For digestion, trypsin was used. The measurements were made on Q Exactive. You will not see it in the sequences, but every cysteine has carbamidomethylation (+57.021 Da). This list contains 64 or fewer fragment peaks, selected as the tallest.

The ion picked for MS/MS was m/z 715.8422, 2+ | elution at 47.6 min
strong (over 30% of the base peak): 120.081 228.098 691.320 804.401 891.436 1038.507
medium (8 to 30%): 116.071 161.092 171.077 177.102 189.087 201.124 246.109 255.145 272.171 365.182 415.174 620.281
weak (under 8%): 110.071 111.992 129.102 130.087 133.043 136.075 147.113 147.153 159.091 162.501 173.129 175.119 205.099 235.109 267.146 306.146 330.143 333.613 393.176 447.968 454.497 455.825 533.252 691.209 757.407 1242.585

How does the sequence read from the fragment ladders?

Precursor m/z 715.8422, charge 2+, neutral mass 1429.670 Da.

y ions in order from the C-terminus, measured from water plus a proton (19.018):
y1 175.119: +156.101 = R
y2 272.171: +97.052 = P
y4 533.252: +261.081 = a gap consistent with C(+57.02) + T, or M(+15.99) + N
y5 620.281: +87.029 = S
y6 691.320: +71.039 = A
y7 804.401: +113.081 = L/I
y8 891.436: +87.035 = S
y9 1038.507: +147.071 = F
y11 1242.585: +204.078 = a gap consistent with F + G
MH+ - last y ion: 188.09 = a gap consistent with S + T

The b series goes from the N-terminus, and its starting value is a proton (1.007):
b2 189.087: +188.080 = a gap consistent with G + M, or S + T
b3 246.109: +57.022 = G
b4 393.176: +147.067 = F

Putting the steps together: (188.080 Da)GFFSLAS(261.081 Da)PR. This is not a full sequence. L stands for leucine or isoleucine, which have the same mass.

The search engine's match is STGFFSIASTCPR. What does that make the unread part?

Gap 188.080 -> ST (188.080)
Gap 261.081 -> TC(cam) (261.078)
The peptide's calculated mass is 1429.666 Da.

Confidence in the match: 0.99
Annotation: 120.08 = imm. F, 133.04 = imm. C(cam), 161.09 = a2, 171.08 = b2-18, 173.13 = internal SI-28, 175.12 = y1, 177.10 = internal GF-28, 189.09 = b2, 201.12 = internal SI, 205.10 = internal GF, 228.10 = b3-18, 235.11 = internal FS, 246.11 = b3, 255.15 = y2-17, 272.17 = y2, 306.15 = internal TGF, 365.18 = a4, 393.18 = b4, 415.17 = y3-17, 533.25 = y4, 620.28 = y5, 691.32 = y6, 804.40 = y7, 891.44 = y8, 1038.51 = y9, 1242.59 = y11